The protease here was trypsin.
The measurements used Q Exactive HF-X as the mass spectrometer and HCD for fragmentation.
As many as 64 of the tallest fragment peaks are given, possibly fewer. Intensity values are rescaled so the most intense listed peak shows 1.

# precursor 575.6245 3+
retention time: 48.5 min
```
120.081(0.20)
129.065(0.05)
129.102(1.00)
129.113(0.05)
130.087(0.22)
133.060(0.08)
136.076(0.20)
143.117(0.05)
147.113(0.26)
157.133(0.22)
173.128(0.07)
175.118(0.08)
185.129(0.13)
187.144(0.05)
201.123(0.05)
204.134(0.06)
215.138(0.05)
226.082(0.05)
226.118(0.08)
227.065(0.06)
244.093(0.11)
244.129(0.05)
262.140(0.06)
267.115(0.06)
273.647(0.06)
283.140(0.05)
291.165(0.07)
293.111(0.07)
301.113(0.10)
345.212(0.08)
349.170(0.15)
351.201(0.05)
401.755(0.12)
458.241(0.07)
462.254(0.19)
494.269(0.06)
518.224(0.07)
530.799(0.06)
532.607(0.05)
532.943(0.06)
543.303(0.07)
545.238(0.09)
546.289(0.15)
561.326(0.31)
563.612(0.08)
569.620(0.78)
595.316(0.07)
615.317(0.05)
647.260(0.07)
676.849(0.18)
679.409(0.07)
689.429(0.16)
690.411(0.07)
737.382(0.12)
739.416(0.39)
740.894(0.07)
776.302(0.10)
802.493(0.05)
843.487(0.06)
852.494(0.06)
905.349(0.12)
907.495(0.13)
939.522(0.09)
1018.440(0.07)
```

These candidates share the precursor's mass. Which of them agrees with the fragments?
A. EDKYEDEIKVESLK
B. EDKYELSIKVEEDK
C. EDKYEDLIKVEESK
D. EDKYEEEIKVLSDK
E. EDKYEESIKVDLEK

(D)

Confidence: near certain
Peak labels:
129.102: y1-H2O
130.087: y1-NH3
136.076: Imm-Y
147.113: y1
173.128: internal-LS-CO
201.123: internal-LS
227.065: b2-H2O
244.129: y2-H2O
262.140: y2
293.111: internal-YE
345.212: y6²⁺
349.170: y3
401.755: y7²⁺
462.254: y4
494.269: y12³⁺
518.224: b4-H2O
530.799: y9²⁺
532.607: y13³⁺
532.943: y13³⁺ isotope
561.326: y5
569.620: p-H2O³⁺
595.316: y10²⁺
647.260: b5-H2O
676.849: y11²⁺
689.429: y6
740.894: y12²⁺
776.302: b6-H2O
802.493: y7
905.349: b7-H2O
1018.440: b8-H2O
Likely co-fragmented peptide: DQGLSIM[+15.9949]VSGK, charge 2, m/z 575.79; its peaks: y2 204.134, b2 244.093, y3 291.165, b3 301.113, y7 737.382, y9 907.495